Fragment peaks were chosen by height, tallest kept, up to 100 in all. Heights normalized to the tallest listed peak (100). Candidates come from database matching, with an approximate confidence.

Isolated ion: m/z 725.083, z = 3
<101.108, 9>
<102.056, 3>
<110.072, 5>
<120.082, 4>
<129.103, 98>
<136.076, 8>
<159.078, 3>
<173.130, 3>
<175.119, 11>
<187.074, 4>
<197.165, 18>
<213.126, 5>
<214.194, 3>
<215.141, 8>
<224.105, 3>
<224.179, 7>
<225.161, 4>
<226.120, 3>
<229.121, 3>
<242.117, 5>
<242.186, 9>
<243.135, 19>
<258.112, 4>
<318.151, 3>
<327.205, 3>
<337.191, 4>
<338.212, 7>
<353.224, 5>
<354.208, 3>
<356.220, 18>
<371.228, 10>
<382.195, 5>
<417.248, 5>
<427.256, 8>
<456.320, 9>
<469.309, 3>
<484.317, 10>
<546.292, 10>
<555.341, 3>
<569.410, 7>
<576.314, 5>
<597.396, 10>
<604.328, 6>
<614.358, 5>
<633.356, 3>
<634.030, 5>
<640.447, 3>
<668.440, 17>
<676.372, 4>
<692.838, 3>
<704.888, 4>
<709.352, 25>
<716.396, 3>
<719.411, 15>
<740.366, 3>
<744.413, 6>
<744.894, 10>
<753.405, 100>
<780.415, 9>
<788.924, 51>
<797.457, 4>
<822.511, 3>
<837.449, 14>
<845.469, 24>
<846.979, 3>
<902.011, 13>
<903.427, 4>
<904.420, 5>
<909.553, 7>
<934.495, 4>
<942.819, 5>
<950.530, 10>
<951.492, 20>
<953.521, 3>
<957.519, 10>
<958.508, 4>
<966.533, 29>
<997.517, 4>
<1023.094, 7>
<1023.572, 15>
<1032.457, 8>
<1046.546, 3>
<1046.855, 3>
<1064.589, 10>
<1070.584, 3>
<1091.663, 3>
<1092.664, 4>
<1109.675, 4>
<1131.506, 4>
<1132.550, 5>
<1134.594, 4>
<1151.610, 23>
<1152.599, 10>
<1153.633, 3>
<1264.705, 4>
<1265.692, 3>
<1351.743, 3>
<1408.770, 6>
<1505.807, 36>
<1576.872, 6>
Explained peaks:
ion	m/z
y13++	753.41
y14++	788.92
y13	1505.81
y17++	966.53
y5	709.35
y15++	845.47
y9	1151.61
y7	951.49
internal-IE	243.14
internal-IEI	356.22
b6	668.44
precursor-NH3+++	719.41
y6	837.45
y16++	902.01
y1	175.12
b3	371.23
b5	597.40
y8	1064.59
y17-H2O++	957.52
b4	484.32
y4	546.29
y13-NH3++	744.89
b2	242.19
y14-NH3++	780.42
a4	456.32
a1	101.11
internal-EIIA	427.26
internal-IE-CO	215.14
imm(Y)	136.08
a5	569.41
internal-IEI-H2O	338.21
y18++	1023.09
b9	909.55
b2-H2O	224.18
y14	1576.87
y13-H2O++	744.41
y12	1408.77
y3	417.25
y9++	576.31
internal-PGS	242.12
b3-H2O	353.22
y10	1264.71
y12++	704.89
b11	1109.68
y11++	676.37
b11-H2O 13C	1092.66
b2-NH3	225.16
y9-NH3	1134.59
internal-IEII	469.31
b3-NH3	354.21
a2	214.19
b11++	555.34
b11-H2O	1091.66
b8	822.51
y11	1351.74
internal-APG	226.12
imm(E)	102.06
a6	640.45
y8-H2O	1046.55
internal-PGS-H2O	224.11
What it could be: {"KIEIIAPGSLSLNKYEIER": "99%"}
Molecular formula: C98H165N25O30; Matched intensity: 70%; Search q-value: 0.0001; Neutral mass: 2172.227 Da; Residues the ladder does not order: I17-E18

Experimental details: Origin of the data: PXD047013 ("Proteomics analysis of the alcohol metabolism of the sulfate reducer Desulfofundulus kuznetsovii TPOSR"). Sample: Desulfofundulus sp. TPOSR. Peptides were produced with trypsin as the protease. These are HCD spectra acquired on Orbitrap Exploris 480.